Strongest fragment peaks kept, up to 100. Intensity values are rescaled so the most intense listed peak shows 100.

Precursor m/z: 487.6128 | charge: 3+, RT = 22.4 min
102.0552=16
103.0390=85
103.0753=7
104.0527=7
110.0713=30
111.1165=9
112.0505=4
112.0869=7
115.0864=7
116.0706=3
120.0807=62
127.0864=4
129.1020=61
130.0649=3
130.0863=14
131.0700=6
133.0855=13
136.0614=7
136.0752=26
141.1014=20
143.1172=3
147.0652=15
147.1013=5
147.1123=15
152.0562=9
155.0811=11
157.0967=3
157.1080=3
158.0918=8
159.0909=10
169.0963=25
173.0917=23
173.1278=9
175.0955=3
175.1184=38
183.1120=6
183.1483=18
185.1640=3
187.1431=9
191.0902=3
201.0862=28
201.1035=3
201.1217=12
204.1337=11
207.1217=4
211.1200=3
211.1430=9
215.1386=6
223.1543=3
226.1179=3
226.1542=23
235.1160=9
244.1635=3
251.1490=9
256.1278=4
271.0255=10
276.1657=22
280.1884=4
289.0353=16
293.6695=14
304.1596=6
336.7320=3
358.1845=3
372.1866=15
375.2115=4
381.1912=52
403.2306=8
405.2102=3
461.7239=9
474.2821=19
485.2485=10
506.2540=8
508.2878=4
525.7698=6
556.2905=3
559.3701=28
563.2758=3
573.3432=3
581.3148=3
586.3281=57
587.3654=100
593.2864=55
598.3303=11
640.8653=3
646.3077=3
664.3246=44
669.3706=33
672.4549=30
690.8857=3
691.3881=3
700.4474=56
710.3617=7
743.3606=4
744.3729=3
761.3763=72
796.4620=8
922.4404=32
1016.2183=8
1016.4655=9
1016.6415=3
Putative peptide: ARFVLIPASTETR
Probability: 99%
Close rivals: none found
Molecular formula: C65H109N19O19; Calculated mass: 1459.8147 Da; Precursor error: +1.3 ppm; Bonds covered: 10 of 12; From protein: Homoserine O-acetyltransferase (CCNA_03309, A0A0H3CCS8); Precursor neutral mass: 1459.817 Da; Stretches of unproven order: A1-F3
Fragment assignments: 175.1184 y1 | 276.1657 y2 | 405.2102 y3 | 506.2540 y4 | 593.2864 y5 | 664.3246 y6 | 761.3763 y7 | 381.1912 y7^2+ | 375.2115 b3 | 474.2821 b4 | 587.3654 b5 | 700.4474 b6 | 157.1080 y1-H2O | 158.0918 y1-NH3 | 646.3077 y6-H2O | 743.3606 y7-H2O | 372.1866 y7-H2O^2+ | 211.1200 b2-NH3 | 358.1845 b3-NH3 | 559.3701 a5 | 672.4549 a6 | 256.1278 internal-PAS | 102.0552 imm E | 112.0869 imm R-NH3 | 120.0807 imm F

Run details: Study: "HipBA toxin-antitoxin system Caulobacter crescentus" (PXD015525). The sample comes from Caulobacter vibrioides NA1000. Conditions of this sample: strain: NA1000; material: cells; genotype: wild type; time: exponential phase; medium: PYE; extract: SCX fraction, IMAC phosphopeptide enrichment. Enzyme: trypsin. The peptide ions were fragmented by HCD; the mass spectrometer was Q Exactive.